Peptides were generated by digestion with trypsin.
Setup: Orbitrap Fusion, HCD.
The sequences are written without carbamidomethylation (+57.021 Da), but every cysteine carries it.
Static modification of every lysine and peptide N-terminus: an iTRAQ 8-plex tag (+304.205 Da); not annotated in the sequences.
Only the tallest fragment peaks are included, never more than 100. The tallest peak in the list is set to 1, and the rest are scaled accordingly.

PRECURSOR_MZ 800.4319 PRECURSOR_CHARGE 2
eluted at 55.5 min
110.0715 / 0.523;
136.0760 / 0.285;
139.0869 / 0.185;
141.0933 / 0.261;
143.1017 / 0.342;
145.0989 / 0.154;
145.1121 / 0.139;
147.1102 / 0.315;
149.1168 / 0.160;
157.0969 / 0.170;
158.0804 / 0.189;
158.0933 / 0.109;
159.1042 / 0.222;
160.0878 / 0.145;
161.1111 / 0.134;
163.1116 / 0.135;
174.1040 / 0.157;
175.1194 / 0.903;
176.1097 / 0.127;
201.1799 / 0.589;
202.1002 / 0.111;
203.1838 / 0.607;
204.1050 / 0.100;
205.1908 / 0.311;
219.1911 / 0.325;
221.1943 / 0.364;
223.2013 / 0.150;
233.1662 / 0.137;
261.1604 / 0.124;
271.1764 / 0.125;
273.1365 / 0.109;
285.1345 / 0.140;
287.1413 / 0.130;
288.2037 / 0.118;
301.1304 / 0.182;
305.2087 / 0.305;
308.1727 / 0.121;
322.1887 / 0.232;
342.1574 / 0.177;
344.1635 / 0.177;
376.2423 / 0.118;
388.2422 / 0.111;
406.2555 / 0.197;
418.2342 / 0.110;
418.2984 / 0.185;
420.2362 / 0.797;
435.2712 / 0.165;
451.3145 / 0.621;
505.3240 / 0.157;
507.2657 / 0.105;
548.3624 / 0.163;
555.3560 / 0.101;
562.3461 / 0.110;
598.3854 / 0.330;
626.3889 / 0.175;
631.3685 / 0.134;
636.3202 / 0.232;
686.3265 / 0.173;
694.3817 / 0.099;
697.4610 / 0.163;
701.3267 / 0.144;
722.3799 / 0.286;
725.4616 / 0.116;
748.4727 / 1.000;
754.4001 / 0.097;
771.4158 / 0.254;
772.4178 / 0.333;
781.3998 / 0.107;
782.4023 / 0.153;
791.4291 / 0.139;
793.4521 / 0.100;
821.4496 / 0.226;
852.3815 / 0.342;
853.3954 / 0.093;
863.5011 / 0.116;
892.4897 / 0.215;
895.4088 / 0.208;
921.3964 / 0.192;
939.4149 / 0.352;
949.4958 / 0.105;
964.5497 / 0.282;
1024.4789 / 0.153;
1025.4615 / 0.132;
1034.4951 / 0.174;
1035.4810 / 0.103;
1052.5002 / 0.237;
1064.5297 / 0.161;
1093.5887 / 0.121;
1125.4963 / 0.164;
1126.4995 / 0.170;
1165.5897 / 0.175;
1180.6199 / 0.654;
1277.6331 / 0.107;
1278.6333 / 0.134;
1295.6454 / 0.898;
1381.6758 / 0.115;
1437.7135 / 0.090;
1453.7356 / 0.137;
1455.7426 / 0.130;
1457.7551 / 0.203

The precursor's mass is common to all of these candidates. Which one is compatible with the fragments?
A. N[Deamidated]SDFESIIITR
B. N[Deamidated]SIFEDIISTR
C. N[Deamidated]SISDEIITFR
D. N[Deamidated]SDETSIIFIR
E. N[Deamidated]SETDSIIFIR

Candidate E: N[Deamidated]SETDSIIFIR. Matched fragment ions of the b and y series: 5 for A, 5 for B, 7 for C, 13 for D and 16 for E.

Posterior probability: 99%
Peak identities: 158.0933 -> y1-NH3+, 175.1194 -> y1+, 271.1764 -> y2-NH3+, 288.2037 -> y2+, 420.2362 -> b1+, 435.2712 -> y3+, 507.2657 -> b2+, 548.3624 -> y4+, 636.3202 -> b3+, 748.4727 -> y6+, 791.4291 -> parent-H2O++, 852.3815 -> b5+, 863.5011 -> y7+, 921.3964 -> b6-H2O+, 939.4149 -> b6+, 964.5497 -> y8+, 1034.4951 -> b7-H2O+, 1035.4810 -> b7-NH3+, 1052.5002 -> b7+, 1093.5887 -> y9+, 1165.5897 -> b8+, 1180.6199 -> y10+, 1295.6454 -> b9-NH3+